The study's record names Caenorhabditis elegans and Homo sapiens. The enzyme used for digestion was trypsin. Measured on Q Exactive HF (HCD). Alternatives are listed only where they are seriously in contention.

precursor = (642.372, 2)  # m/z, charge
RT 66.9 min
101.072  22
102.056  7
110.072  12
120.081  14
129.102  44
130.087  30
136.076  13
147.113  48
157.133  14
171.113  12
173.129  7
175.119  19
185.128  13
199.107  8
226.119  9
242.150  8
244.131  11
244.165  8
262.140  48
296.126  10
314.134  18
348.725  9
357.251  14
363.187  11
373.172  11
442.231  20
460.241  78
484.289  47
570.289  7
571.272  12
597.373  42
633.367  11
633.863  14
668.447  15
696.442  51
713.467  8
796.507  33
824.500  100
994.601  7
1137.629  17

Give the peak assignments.
m/z 147.113: y1
m/z 244.165: y2
m/z 460.241: y4
m/z 484.289: b4
m/z 597.373: b5
m/z 824.500: b7
m/z 1137.629: b10
m/z 129.102: y1-H2O
m/z 130.087: y1-NH3
m/z 442.231: y4-H2O
m/z 796.507: a7
m/z 633.367: p-H2O²⁺
m/z 633.863: p-NH3²⁺
m/z 296.126: internal TDP-H2O
m/z 314.134: internal TDP

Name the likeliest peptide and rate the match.
1. RVIDLINTDPK - 98%

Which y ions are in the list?
y1, y2 and y4.

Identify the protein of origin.
BACK domain-containing protein (C27D8.2, Q93289, Caenorhabditis elegans), residues 335 to 345.